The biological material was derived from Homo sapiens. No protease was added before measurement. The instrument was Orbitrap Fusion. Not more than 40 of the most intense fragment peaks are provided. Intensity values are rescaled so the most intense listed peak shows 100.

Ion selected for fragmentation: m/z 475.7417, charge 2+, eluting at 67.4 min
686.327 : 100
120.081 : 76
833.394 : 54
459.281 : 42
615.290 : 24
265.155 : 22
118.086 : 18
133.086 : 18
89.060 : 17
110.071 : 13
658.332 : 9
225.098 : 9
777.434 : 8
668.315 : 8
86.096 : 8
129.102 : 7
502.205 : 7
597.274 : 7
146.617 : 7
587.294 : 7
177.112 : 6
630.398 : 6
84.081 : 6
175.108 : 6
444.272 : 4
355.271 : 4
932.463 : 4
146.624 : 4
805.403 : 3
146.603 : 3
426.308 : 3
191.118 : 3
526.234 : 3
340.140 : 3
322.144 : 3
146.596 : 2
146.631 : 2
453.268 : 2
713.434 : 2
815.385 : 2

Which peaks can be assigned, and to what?
y1 at 118.086, y2 at 265.155, b2 at 225.098, b5 at 502.205, b6 at 615.290, b7 at 686.327, b8 at 833.394, b6-H2O at 597.274, b7-H2O at 668.315, b8-H2O at 815.385, a6 at 587.294, a7 at 658.332, a8 at 805.403, immonium L/I at 86.096, immonium H at 110.071, immonium F at 120.081

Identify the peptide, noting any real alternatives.
HSYGGLAFV
Confidence in the match: very strong
Probable second peptide in the scan: KLLAGFM(ox)GV, 2+, precursor 476.27. Ions: y2 at 175.108, y3 at 322.144, b3 at 355.271, b4 at 426.308, y5 at 526.234, b6 at 630.398, b7 at 777.434